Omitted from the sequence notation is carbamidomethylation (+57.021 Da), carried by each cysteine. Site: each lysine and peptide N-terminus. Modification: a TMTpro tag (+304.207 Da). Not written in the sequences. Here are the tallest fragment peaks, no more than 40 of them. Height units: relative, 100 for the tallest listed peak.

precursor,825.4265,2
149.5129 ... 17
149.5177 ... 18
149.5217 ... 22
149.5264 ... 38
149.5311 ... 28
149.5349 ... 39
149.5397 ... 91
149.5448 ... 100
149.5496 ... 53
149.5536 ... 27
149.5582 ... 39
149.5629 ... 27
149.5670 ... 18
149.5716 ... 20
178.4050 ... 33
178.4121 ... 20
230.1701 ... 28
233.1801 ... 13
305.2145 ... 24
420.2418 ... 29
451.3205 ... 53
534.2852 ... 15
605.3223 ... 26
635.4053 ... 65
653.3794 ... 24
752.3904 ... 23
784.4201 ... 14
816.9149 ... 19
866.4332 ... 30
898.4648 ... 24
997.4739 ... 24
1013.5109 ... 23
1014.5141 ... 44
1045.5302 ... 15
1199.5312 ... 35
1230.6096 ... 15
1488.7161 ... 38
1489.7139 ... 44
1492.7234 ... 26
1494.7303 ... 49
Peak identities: y1+ 451.3205, y3+ 653.3794, y4+ 784.4201, y5+ 898.4648, y6+ 1045.5302, y8+ 1230.6096, b1+ 420.2418, b2+ 534.2852, b3+ 605.3223, b4+ 752.3904, b5+ 866.4332, b6+ 997.4739, b8+ 1199.5312, prec-NH3++ 816.9149, whole tag 305.2145
Assignment: DNAFNMSDK (prob. 0.99)
Molecular formula: C58[13C]14H114N14[15N]4O23S
Explained intensity: 29%
Protein: Motile sperm domain-containing protein 2 (MOSPD2, Q8NHP6)
Position in protein: 457-465
Organism: Homo sapiens
Measured neutral mass: 1648.838 Da
Order taken from the database: S7-D8

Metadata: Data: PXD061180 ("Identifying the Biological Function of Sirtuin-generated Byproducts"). The sample derives from Homo sapiens. Experimental condition: strain: HCT116; material: cell lysate; extract: soluble fraction after 48-58 °C heat gradient; multiplexed treatments: water control, O-acetyl-ADP-ribose, ADP-ribose, nicotinamide, NAD, AMP (1 mM each). Protease used: trypsin. Instrument used: Orbitrap Fusion Lumos. Fragmentation used: HCD.